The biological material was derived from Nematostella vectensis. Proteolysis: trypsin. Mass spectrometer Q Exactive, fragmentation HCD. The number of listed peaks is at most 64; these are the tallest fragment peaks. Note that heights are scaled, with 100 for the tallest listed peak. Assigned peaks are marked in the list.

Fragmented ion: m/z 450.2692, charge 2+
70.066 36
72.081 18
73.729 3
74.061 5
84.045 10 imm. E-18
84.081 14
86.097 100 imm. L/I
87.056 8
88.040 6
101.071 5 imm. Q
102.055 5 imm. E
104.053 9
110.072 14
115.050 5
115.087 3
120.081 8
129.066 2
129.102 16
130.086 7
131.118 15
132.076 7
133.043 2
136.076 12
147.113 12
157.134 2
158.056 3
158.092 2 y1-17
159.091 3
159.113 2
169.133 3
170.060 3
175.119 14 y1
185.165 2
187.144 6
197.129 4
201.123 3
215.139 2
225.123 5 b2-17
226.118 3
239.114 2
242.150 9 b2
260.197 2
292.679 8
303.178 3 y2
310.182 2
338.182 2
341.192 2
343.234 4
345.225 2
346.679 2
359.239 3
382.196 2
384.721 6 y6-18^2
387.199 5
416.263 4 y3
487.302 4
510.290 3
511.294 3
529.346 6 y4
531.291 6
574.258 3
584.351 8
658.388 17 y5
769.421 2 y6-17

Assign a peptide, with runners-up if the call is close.
LQELLQR (secure, 98%)

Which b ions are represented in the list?
b2.

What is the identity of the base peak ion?
At m/z 86.097: imm. L/I, corresponding to the immonium ion of leucine or isoleucine.

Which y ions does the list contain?
y1, y2, y3, y4 and y5.